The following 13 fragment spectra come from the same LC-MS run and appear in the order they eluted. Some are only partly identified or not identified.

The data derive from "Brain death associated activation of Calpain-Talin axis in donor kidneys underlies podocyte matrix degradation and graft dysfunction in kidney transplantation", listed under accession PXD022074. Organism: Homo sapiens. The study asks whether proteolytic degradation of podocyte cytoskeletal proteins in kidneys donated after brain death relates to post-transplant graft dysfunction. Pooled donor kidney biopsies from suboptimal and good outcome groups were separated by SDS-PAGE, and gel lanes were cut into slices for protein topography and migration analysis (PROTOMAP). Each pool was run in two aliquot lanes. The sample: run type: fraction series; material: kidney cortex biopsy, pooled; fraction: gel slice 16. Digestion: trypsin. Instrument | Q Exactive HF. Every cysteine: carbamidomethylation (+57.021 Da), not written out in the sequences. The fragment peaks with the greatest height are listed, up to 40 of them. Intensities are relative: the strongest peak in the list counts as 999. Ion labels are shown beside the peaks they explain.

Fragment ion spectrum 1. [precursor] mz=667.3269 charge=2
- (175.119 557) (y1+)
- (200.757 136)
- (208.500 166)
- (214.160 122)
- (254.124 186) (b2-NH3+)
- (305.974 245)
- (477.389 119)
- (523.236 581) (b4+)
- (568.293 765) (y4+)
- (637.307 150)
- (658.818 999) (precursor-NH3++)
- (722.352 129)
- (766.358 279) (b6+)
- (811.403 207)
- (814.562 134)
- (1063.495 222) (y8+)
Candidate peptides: {"NRHDKDQQHR": "good, 90%"}
Protein's organism: Homo sapiens
Order not shown by the fragments: N1-R2, H3-D4, K5-D6, Q7-H9

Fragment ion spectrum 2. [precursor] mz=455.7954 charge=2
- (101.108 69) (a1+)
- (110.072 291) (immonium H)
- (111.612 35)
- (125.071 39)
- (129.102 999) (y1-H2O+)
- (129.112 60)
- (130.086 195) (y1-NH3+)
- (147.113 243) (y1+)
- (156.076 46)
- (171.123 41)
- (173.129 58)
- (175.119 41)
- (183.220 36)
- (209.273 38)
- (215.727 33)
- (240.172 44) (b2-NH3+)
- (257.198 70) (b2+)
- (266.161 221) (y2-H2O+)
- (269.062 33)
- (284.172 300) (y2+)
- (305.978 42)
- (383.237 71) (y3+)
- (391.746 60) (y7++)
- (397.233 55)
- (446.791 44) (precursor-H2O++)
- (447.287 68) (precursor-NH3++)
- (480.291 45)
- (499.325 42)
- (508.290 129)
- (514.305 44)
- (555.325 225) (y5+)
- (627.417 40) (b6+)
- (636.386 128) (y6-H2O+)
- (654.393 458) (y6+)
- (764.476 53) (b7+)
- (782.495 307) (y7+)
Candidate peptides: {"KKVTAVHK": "firm, 99%"}
Protein's organism: Homo sapiens
Order not shown by the fragments: T4-A5

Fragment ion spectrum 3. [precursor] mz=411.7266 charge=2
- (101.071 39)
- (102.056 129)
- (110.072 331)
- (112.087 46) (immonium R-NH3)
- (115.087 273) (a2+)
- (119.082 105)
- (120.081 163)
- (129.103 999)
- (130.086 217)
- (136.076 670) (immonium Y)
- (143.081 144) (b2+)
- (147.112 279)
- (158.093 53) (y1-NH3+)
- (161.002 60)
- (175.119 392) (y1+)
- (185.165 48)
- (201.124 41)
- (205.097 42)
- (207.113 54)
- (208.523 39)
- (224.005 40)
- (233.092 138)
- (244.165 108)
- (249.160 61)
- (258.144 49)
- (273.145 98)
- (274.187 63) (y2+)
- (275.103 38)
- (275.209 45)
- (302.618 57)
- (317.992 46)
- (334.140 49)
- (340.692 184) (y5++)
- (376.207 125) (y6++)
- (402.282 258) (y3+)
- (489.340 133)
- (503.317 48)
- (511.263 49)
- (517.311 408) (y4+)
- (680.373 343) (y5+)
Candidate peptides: {"AAYDKVR": "firm, 99%"}
Protein's organism: Homo sapiens
Order not shown by the fragments: none

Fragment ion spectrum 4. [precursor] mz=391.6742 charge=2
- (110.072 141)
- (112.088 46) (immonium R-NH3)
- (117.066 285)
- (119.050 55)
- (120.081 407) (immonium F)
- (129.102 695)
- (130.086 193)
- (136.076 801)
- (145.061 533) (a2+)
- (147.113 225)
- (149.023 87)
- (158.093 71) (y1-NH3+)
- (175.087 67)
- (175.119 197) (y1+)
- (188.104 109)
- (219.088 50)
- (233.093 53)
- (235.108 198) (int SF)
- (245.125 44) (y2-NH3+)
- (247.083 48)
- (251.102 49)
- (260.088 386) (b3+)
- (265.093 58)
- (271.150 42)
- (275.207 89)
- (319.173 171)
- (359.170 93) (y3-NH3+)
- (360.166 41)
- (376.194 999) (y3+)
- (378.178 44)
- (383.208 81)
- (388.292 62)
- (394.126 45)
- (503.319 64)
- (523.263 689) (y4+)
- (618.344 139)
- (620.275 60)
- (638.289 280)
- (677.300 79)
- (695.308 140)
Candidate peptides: {"DGSFNSR": "speculative, 30%", "other": "fair, 70%"}

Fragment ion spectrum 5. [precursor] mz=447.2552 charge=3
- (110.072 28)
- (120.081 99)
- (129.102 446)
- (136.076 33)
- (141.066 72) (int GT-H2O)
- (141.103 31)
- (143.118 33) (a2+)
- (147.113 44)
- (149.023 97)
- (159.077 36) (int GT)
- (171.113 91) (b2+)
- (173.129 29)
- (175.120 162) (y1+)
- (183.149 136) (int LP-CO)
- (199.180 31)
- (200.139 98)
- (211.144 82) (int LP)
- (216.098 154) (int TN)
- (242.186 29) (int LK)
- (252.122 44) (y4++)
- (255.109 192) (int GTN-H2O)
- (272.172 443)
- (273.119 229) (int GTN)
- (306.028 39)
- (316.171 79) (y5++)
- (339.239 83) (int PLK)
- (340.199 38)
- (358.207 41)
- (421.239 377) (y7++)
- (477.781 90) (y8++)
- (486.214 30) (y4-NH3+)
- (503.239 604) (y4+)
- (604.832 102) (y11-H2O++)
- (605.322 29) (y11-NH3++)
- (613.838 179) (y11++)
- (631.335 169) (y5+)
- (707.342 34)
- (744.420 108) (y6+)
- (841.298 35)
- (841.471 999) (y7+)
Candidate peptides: {"IGTNLPLKPCAR": "firm, 99%"}
Protein's organism: Homo sapiens
Order not shown by the fragments: T3-N4, P9-A11

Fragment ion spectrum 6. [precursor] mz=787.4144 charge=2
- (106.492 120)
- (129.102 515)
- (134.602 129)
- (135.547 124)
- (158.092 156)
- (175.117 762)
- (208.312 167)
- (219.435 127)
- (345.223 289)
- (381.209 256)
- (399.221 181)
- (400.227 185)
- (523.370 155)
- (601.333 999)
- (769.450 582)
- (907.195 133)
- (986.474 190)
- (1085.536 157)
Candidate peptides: none found

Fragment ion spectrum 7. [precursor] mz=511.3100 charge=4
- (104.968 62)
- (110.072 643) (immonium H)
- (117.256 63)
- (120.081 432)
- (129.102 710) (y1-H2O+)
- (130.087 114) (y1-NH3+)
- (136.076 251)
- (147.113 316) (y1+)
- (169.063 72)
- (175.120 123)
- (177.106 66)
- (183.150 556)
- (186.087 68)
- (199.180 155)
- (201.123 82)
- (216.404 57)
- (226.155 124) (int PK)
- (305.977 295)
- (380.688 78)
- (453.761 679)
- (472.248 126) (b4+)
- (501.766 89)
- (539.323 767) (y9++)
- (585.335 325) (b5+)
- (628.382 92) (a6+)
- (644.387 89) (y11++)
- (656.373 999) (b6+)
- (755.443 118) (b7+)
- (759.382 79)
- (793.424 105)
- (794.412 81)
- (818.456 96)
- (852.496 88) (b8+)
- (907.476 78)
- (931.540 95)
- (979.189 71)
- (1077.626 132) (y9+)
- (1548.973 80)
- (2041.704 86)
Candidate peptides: {"LRSDIAVPIPKDHQVLIK": "good, 90%"}
Protein's organism: Homo sapiens
Order not shown by the fragments: L1-D4, P10-I17

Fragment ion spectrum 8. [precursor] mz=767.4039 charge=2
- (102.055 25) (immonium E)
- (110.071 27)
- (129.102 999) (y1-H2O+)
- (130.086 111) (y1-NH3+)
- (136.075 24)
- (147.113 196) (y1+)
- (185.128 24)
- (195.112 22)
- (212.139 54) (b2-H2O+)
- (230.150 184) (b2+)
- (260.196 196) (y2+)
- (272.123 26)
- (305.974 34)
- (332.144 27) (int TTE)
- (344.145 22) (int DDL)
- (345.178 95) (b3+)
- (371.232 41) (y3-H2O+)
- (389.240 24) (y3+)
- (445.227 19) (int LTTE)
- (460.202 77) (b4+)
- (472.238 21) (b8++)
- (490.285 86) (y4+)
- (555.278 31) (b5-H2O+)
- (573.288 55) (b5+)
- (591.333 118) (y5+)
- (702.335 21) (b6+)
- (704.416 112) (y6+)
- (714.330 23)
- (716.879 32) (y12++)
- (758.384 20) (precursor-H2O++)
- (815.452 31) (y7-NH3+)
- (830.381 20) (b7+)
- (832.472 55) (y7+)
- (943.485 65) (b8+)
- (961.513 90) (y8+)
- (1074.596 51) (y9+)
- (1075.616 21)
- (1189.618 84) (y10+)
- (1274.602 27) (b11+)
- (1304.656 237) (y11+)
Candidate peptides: {"TKDDLEQLTTEIK": "firm, 99%"}
Protein's organism: Homo sapiens
Order not shown by the fragments: none

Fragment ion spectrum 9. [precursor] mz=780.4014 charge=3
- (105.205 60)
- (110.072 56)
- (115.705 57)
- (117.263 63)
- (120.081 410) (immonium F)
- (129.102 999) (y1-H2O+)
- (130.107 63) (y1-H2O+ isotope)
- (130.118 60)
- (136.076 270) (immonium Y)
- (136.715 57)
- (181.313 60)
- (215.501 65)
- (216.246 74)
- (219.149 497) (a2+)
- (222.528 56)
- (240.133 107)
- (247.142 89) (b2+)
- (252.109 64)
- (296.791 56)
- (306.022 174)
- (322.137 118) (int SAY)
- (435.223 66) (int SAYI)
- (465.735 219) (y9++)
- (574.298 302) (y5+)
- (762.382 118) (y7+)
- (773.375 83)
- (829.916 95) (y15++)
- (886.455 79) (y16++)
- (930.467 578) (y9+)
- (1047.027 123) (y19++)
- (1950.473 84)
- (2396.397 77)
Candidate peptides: {"VFSAYIKEVDEKPASTPWGSK": "good, 90%"}
Protein's organism: Homo sapiens
Order not shown by the fragments: V1-F2, S3-Y5, K7-K12, P13-A14, S15-T16, P17-K21

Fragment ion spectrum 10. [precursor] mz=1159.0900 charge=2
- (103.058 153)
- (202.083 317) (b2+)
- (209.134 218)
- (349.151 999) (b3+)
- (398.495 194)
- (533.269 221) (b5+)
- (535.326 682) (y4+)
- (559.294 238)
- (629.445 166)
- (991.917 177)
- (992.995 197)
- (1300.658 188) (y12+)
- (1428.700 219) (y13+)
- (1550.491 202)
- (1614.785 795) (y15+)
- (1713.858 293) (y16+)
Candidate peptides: {"SNFIAAVSVQAAGTQSSYPYKK": "good, 90%"}
Protein's organism: Homo sapiens
Order not shown by the fragments: S1-N2, I4-A5, S8-V9, A11-Y18, P19-K22

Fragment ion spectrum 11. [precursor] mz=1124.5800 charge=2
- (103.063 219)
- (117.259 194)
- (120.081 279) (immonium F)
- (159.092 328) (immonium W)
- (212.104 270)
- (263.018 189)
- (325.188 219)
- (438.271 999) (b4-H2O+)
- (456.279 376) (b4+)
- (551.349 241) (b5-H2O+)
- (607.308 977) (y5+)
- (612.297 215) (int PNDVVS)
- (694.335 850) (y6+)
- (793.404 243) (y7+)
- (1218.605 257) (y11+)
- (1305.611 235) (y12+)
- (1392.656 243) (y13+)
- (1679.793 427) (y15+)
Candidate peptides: {"LIQTIWTSSPNDVVSPSEFK": "good, 90%"}
Protein's organism: Homo sapiens
Order not shown by the fragments: L1-T4, W6-T7, P10-V13, P16-K20

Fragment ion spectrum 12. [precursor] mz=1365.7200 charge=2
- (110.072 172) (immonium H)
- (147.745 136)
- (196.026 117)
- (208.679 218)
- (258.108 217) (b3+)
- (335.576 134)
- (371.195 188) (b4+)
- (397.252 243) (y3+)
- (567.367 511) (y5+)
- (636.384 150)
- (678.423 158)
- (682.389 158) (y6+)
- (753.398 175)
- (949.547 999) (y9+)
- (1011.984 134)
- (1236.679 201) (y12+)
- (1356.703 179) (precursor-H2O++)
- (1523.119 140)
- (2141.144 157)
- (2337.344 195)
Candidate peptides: {"GAEILADTFKDYAVSTVPVADGLHLK": "good, 90%"}
Protein's organism: Homo sapiens
Order not shown by the fragments: G1-E3, L5-V14, S15-V17, P18-A20, G22-L23, H24-K26

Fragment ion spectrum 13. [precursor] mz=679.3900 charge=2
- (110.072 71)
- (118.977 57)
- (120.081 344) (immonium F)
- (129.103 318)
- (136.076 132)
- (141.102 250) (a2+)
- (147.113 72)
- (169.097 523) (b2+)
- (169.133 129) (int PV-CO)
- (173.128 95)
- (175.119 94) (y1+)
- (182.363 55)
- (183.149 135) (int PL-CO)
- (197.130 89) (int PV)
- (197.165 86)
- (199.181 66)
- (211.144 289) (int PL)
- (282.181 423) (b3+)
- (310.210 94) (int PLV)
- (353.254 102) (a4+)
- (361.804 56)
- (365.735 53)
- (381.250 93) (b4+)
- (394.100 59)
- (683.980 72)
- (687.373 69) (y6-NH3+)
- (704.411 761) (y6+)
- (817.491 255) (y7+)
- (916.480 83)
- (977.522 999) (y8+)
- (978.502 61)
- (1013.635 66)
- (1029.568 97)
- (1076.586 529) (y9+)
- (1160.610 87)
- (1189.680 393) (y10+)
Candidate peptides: {"APLVCLPVFVSR": "firm, 99%"}
Protein's organism: Homo sapiens
Order not shown by the fragments: A1-P2, P7-S11